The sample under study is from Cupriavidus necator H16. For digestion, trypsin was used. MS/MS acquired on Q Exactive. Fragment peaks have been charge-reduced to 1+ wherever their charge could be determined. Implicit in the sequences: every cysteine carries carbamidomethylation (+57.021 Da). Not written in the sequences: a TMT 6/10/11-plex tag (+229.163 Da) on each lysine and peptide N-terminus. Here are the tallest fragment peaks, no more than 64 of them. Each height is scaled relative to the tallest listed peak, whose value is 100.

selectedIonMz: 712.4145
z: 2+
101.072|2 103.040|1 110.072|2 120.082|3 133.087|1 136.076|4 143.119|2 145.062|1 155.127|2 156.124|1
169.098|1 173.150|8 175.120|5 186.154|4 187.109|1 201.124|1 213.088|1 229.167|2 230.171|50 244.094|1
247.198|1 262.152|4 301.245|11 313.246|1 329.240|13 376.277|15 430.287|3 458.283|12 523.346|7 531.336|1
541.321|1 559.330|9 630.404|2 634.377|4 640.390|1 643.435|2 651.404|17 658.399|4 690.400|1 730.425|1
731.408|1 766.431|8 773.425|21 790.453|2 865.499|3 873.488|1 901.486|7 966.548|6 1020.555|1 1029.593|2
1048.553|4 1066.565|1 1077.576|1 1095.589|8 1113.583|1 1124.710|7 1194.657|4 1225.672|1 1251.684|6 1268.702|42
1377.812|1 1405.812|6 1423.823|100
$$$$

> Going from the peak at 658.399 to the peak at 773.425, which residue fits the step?
The gap comes to 115.026. The residue that fits is aspartate (D), residue mass 115.027.

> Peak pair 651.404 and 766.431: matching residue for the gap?
The peaks are 115.027 apart, matching aspartate (D) with residue mass 115.027.

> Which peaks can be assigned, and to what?
Imm-Q	101.072
Imm-F	120.082
cleaved tag	230.171
a1	301.245
b1	329.240
y1	376.277
a2	430.287
b2	458.283
y2	523.346
a3	531.336
b3-H2O	541.321
b3	559.330
a4	630.404
y3-NH3	634.377
b4-H2O	640.390
y3	651.404
b4	658.399
y4	766.431
b5	773.425
y5	865.499
a6	873.488
b6	901.486
y6	966.548
a7	1020.555
b7	1048.553
y7-H2O	1077.576
y7	1095.589
precursor	1423.823

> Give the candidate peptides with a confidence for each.
VETVDQFK [confident, 99%]

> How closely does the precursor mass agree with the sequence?
Calc. m/z 712.4135, error +1.4 ppm.